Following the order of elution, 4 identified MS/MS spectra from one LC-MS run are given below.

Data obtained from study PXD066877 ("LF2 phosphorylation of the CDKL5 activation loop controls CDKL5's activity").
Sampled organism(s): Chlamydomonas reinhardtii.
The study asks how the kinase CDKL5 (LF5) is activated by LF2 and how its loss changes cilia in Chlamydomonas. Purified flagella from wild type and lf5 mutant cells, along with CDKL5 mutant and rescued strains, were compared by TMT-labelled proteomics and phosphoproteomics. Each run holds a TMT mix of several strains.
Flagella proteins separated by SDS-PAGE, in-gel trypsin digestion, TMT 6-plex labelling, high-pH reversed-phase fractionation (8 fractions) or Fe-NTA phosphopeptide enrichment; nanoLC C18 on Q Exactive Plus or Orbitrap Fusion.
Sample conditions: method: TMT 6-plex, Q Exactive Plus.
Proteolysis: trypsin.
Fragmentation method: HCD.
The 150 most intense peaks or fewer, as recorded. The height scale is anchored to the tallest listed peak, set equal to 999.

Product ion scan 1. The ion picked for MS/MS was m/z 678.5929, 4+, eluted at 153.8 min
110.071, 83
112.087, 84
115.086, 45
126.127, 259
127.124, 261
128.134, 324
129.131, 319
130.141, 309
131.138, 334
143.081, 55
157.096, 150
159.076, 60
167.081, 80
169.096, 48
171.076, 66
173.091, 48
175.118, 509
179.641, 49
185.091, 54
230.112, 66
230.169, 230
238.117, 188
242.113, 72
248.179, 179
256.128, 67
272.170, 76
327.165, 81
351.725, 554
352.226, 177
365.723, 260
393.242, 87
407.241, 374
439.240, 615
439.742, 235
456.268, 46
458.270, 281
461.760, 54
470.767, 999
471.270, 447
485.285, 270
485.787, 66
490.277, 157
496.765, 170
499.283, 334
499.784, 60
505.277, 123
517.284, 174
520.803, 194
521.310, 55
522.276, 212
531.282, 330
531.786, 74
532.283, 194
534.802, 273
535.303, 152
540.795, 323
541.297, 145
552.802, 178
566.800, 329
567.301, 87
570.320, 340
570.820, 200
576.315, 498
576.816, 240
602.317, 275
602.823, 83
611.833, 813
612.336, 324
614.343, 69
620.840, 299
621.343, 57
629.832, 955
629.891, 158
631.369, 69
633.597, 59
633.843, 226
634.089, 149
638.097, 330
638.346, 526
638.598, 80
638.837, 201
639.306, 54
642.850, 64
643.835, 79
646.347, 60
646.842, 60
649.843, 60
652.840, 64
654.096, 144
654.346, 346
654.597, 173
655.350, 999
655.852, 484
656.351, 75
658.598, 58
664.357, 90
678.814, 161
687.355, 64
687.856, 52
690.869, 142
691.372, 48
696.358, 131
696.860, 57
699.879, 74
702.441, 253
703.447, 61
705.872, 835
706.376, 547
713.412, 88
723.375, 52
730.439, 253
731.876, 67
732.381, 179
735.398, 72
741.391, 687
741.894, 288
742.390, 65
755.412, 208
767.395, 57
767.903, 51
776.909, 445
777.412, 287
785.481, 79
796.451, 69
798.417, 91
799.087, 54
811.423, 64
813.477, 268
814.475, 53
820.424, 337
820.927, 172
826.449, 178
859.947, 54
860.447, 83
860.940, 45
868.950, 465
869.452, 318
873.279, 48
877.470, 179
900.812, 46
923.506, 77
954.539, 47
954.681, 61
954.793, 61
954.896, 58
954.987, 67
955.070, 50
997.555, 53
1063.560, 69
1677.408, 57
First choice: (tmt)-RGTSVM(ox)PSAATSAAAS(ph)PAASRPVSR (confidence 0.99)
Chemical formula: C105[13C]4H189N35[15N]O40PS; Monoisotopic mass: 2710.3425 Da; Error: +0.0 ppm; Organism: Chlamydomonas reinhardtii
Matched peaks:
y1 +R 175.118
y4 +PVS 458.270
y9^2 470.767
b4 631.369
b5 +V 730.439
b5^2 365.723
b6 +M(ox) 877.470
b6^2 439.240
b8^2 +PS 531.282
b9^2 +A 566.800
b10^2 +A 602.317
b11^2 +T 652.840
b12^2 +S 696.358
b13^2 +A 731.876
b14^2 +A 767.395
y7-17 755.412
y8-17 826.449
y9-17 923.506
y9-18^2 461.760
y10-98^2 505.277
y11-98^2 540.795
y12-98^2 576.315
y13-98^2 611.833
y14-98^2 655.350
y15-98^2 705.872
y16-98^2 741.391
y17-98^2 776.909
y18-98^2 820.424
y19-98^2 868.950
b4-17 614.343
b5-17 713.412
b6-64 813.477
b6-17 860.447
b8-64 997.555
b8-18^2 522.276
b11-18^2 643.835
b12-18^2 687.355
a5 702.441
parent-98^4 654.096
internal AA-28 115.086
internal AA 143.081
internal PS-28 157.096
internal GT 159.076
internal PS-18 167.081
internal PA 169.096
internal AT 173.091
internal PS 185.091
internal SAA 230.112
internal PSA-18 238.117
internal PSA 256.128
internal PSAA 327.165
Imm-R-17 112.087
intact tag 230.169
reporter 126.127
reporter 127.124
reporter 128.134
reporter 129.131
reporter 130.141
reporter 131.138
b6^2+i 439.742
y9^2+i 471.270
b8^2+i 531.786
y11-98^2+i 541.297
b9^2+i 567.301
y12-98^2+i 576.816
b10^2+i 602.823
y13-98^2+i 612.336
parent-98^4+i 654.346
parent-98^4+2i 654.597
y14-98^2+i 655.852
y14-98^2+2i 656.351
b12-18^2+i 687.856
b12^2+i 696.860
a5+i 703.447
y15-98^2+i 706.376
y16-98^2+i 741.894
y16-98^2+2i 742.390
b14^2+i 767.903
y17-98^2+i 777.412
b6-64+i 814.475
y18-98^2+i 820.927
y19-98^2+i 869.452

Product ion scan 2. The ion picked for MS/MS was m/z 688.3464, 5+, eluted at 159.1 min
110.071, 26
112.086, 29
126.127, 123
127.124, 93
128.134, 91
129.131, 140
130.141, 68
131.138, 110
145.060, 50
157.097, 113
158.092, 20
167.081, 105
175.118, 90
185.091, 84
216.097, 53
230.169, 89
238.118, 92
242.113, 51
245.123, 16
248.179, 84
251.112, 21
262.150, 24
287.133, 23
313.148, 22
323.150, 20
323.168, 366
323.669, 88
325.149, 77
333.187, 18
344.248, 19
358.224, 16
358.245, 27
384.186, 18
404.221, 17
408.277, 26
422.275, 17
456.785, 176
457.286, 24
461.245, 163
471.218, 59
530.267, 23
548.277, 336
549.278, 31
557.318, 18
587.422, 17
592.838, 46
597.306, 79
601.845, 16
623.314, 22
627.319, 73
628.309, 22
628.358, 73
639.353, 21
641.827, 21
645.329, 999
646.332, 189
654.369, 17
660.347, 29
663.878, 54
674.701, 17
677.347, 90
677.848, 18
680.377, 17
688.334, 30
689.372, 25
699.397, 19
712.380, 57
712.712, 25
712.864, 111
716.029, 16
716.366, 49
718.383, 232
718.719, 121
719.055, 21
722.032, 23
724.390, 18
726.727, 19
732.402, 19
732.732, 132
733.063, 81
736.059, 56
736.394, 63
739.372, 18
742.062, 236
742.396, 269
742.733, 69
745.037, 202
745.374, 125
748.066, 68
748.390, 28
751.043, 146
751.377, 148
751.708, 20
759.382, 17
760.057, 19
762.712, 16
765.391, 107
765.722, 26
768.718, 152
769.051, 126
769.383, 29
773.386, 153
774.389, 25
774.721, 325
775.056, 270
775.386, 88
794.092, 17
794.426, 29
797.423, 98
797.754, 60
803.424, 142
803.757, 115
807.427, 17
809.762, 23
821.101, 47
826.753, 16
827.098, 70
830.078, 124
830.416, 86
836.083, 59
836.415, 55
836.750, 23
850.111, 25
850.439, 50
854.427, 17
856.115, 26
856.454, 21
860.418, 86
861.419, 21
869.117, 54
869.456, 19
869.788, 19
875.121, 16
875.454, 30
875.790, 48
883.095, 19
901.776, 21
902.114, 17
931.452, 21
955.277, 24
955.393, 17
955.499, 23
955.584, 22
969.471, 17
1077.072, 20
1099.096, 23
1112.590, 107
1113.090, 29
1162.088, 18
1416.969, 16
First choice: (tmt)-K(tmt)QQS(ph)GGSAAAATDRPQASAPSASGAPSGAASR via the M+1 peak (confidence 0.85); alternatively (tmt)-K(tmt)QQSGGS(ph)AAAATDRPQASAPSASGAPSGAASR via the M+1 peak (confidence 0.10)
The site of the modification is ambiguous.
Chemical formula: C131[13C]8H233N44[15N]2O53P; Monoisotopic mass: 3435.6898 Da; Organism: Chlamydomonas reinhardtii
Matched peaks, assuming the first:
y1 +R 175.118
y2 +S 262.150
y3 +A 333.187
y4 +A 404.221
y5 +G 461.245
y6 +S 548.277
y7 +P 645.329
y7^2 323.168
y8 +A 716.366
y9 +G 773.386
y10 +S 860.418
y11 +A 931.452
b1 +(tmt)-K(tmt) 587.422
b2^2 +Q 358.245
b3^2 +Q 422.275
b8^2 641.827
b9^2 +A 677.347
b10^2 +A 712.864
b11^2 +A 748.390
b14^3 +TDR 623.314
b17^3 +PQA 722.032
b18^3 +S 751.043
b19^3 +A 774.721
b21^3 +PS 836.083
y1-17 158.092
y2-17 245.123
y6-18 530.267
y7-18 627.319
y19-18^2 854.427
b4-98^2 456.785
b7-98^2 557.318
b7-18^2 597.306
b8-98^2 592.838
b9-98^2 628.358
b10-98^2 663.878
b11-98^2 699.397
b11-18^2 739.372
b13-98^2 807.427
b18-98^2 1077.072
b19-98^2 1112.590
internal GS 145.060
internal PS-28 157.097
internal PS-18 167.081
internal PS 185.091
internal GSA 216.097
internal PSG 242.113
internal QAS 287.133
internal SGAP 313.148
internal PQAS 384.186
internal PSASGA 471.218
Imm-R-17 112.086
intact tag 230.169
reporter 126.127
reporter 127.124
reporter 128.134
reporter 129.131
reporter 130.141
reporter 131.138
y7^2+i 323.669
b4-98^2+i 457.286
y6+i 549.278
y7+i 646.332
b9^2+i 677.848
b18^3+i 751.377
b18^3+2i 751.708
y9+i 774.389
b19^3+i 775.056
b19^3+2i 775.386
b21^3+i 836.415
b21^3+2i 836.750
y10+i 861.419
b19-98^2+i 1113.090

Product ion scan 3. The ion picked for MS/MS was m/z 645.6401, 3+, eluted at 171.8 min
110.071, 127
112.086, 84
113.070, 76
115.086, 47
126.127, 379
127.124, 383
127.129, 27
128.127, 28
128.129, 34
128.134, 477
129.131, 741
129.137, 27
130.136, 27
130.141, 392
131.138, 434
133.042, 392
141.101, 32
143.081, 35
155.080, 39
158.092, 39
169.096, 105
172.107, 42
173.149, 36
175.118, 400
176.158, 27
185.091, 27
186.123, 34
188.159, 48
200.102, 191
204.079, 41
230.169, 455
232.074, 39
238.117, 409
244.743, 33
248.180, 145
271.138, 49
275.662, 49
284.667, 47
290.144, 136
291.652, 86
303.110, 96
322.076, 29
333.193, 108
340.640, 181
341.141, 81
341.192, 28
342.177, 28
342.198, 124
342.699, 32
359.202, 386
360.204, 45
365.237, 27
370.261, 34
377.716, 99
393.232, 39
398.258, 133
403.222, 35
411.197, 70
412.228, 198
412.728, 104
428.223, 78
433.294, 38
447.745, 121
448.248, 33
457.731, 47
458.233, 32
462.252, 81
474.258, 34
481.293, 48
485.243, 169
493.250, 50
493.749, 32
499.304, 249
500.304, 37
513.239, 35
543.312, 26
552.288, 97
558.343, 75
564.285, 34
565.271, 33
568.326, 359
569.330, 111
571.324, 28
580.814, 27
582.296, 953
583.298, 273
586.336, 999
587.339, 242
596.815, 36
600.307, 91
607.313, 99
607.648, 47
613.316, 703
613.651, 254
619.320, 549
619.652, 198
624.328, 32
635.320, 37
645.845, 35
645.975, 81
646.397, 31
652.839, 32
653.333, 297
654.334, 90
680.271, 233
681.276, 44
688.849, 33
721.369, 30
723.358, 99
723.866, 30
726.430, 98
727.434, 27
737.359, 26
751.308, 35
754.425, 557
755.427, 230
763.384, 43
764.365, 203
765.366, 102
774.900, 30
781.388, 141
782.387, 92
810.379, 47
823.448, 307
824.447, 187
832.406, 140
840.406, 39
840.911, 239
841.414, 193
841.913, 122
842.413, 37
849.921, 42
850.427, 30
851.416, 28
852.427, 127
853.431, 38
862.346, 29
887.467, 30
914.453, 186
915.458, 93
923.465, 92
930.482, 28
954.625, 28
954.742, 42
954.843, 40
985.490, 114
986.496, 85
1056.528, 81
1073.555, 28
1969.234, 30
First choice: (tmt)-PATSPAC(cam)AAQAPGS(ph)PSR (confidence 0.99)
Chemical formula: C74[13C]4H129N23[15N]O29PS; Monoisotopic mass: 1933.8920 Da; Error: +3.3 ppm; Organism: Chlamydomonas reinhardtii
Matched peaks:
y1 +R 175.118
y3 +PS 359.202
y6 +PGS(ph) 680.271
y6^2 340.640
y7 +A 751.308
b2 +(tmt)-PA 398.258
b3 +T 499.304
b4 +S 586.336
b6 +PA 754.425
b7 +C(cam) 914.453
b8 +A 985.490
b9 +A 1056.528
y1-17 158.092
y3-18 341.192
y3-17 342.177
y4-98 428.223
y5-98 485.243
y6-98 582.296
y6-98^2 291.652
y7-98 653.333
y8-98 781.388
y8-17 862.346
y9-98 852.427
y10-98 923.465
b3-18 481.293
b4-18 568.326
a2 370.261
a4 558.343
a6 726.430
internal AA-28 115.086
internal PA-28 141.101
internal AA 143.081
internal PG 155.080
internal PA 169.096
internal AQ-28 172.107
internal SP 185.091
internal AQ 200.102
internal AC(cam)-28 204.079
internal AC(cam) 232.074
internal AAQ 271.138
internal AC(cam)A 303.110
internal PGS(ph) 322.076
Imm-R-17 112.086
Imm-C(cam) 133.042
intact tag 230.169
reporter 126.127
reporter 127.124
reporter 127.129
reporter 128.127
reporter 128.129
reporter 128.134
reporter 129.131
reporter 129.137
reporter 130.136
reporter 130.141
reporter 131.138
y6^2+i 341.141
y3+i 360.204
b3+i 500.304
b4-18+i 569.330
y6-98+i 583.298
b4+i 587.339
y7-98+i 654.334
y6+i 681.276
a6+i 727.434
b6+i 755.427
y8-98+i 782.387
y9-98+i 853.431
b7+i 915.458
b8+i 986.496

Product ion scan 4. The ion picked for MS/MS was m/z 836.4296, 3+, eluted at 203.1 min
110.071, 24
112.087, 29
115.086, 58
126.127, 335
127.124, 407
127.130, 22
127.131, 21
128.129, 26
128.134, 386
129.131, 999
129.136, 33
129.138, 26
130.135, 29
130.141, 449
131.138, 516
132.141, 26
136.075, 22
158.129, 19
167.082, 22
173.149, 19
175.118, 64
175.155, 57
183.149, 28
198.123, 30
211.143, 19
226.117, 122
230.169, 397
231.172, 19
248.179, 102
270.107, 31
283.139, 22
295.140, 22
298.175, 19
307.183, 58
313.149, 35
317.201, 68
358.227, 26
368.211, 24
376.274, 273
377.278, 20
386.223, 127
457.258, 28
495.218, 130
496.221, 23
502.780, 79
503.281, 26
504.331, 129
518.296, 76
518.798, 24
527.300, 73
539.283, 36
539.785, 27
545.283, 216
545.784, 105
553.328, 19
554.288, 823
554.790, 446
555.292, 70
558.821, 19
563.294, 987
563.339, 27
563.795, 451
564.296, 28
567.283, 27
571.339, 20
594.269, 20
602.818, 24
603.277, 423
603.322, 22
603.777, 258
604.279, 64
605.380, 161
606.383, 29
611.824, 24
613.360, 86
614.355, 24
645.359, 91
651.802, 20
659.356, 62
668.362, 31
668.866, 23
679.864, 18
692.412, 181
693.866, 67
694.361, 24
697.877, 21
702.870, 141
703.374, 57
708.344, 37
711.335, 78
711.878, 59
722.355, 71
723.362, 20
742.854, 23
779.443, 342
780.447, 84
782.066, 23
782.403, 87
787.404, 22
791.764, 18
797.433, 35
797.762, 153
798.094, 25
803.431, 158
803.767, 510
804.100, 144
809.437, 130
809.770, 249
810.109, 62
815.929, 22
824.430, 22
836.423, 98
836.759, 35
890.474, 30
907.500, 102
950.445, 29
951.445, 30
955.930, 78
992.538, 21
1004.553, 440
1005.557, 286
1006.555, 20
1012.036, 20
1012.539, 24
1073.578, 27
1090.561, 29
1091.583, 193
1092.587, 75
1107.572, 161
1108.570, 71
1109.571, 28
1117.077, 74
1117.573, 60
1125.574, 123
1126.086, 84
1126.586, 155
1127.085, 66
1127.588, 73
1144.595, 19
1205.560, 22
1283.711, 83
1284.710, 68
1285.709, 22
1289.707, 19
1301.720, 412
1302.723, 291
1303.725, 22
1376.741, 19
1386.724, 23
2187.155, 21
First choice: (tmt)-SS(ph)ARPGAGPDPLSPQSSTQK(tmt) via the M+1 peak (confidence 0.95)
Chemical formula: C97[13C]8H175N28[15N]2O38P; Monoisotopic mass: 2505.2630 Da; Organism: Chlamydomonas reinhardtii
Matched peaks:
y1 +K(tmt) 376.274
y2 +Q 504.331
y3 +T 605.380
y4 +S 692.412
y5 +S 779.443
y6 +Q 907.500
y7 +P 1004.553
y7^2 502.780
y8 +S 1091.583
y10 +PL 1301.720
y18^2 1012.036
b1 +(tmt)-S 317.201
b4 +S(ph)AR 711.335
b10^2 603.277
b11^2 +P 651.802
b12^2 +L 708.344
b17^2 951.445
y6-17 890.474
y8-18 1073.578
y10-18 1283.711
b2-98 386.223
b3-98 457.258
b4-98 613.360
b4-98^2 307.183
b9-98 992.538
b10-98 1107.572
b10-98^2 554.288
b10-18^2 594.269
b11-98^2 602.818
b12-98^2 659.356
b13-98^2 702.870
b13-18^2 742.854
parent-98^3 803.431
internal PL-28 183.149
internal PQ-28 198.123
internal PL 211.143
internal PQ 226.117
internal GPD 270.107
internal PGAG 283.139
internal SPQ-18 295.140
internal PLS 298.175
internal SPQ 313.149
internal PGAGPD 495.218
Imm-R-17 112.087
intact tag 230.169
reporter 126.127
reporter 127.124
reporter 127.130
reporter 127.131
reporter 128.129
reporter 128.134
reporter 129.131
reporter 129.136
reporter 129.138
reporter 130.135
reporter 130.141
reporter 131.138
reporter+i 132.141
intact tag+i 231.172
y1+i 377.278
internal PGAGPD+i 496.221
y7^2+i 503.281
b10-98^2+i 554.790
b10-98^2+2i 555.292
b11-98^2+i 603.322
b10^2+i 603.777
b10^2+2i 604.279
y3+i 606.383
b13-98^2+i 703.374
y5+i 780.447
parent-98^3+i 803.767
parent-98^3+2i 804.100
y7+i 1005.557
y7+2i 1006.555
y18^2+i 1012.539
y8+i 1092.587
b10-98+i 1108.570
b10-98+2i 1109.571
y10-18+i 1284.710
y10-18+2i 1285.709
y10+i 1302.723
y10+2i 1303.725